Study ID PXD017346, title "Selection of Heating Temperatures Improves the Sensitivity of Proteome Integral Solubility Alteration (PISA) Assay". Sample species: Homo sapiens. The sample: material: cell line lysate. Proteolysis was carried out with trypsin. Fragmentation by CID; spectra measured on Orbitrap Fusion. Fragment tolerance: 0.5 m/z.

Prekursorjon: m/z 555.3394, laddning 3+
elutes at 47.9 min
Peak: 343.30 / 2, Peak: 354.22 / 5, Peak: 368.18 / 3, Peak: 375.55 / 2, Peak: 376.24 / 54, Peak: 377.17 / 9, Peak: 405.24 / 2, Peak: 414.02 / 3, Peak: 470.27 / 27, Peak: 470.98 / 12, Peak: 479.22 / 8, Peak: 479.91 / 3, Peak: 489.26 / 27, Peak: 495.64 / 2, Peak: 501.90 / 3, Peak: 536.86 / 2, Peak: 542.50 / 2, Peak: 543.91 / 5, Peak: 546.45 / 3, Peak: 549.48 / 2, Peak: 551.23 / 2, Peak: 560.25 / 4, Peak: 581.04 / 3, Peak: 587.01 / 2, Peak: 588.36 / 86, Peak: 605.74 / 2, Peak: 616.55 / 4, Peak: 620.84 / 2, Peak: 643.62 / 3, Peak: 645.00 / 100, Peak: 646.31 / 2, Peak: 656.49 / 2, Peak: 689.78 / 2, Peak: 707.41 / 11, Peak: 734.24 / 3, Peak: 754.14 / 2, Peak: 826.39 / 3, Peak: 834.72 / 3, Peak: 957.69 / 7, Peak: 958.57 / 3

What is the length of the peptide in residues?
A total of 11 residues.

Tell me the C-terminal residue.
K, that is, lysine.

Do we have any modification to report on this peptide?
Yes, it bears a TMT 6/10/11-plex tag on the N-terminus and a TMT 6/10/11-plex tag on K11.

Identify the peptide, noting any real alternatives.
(tmt)-LPDTTSIFALK(tmt)
Probability correct: 0.99
Alternative assignments: none

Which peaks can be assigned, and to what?
354.22 = y(4)++, 376.24 = y(1), 377.17 = y(1) M+1, 470.27 = b(7)-H2O++, 479.22 = b(7)++, 489.26 = y(2), 560.25 = y(3), 588.36 = b(9)++, 645.00 = b(10)++, 707.41 = y(4), 826.39 = b(6)-H2O

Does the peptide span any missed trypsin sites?
Zero missed sites.

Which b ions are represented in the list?
b7, b9 and b10.

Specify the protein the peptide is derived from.
Cyclin-dependent kinase 16 (CDK16, Q00536), residues 456 to 466.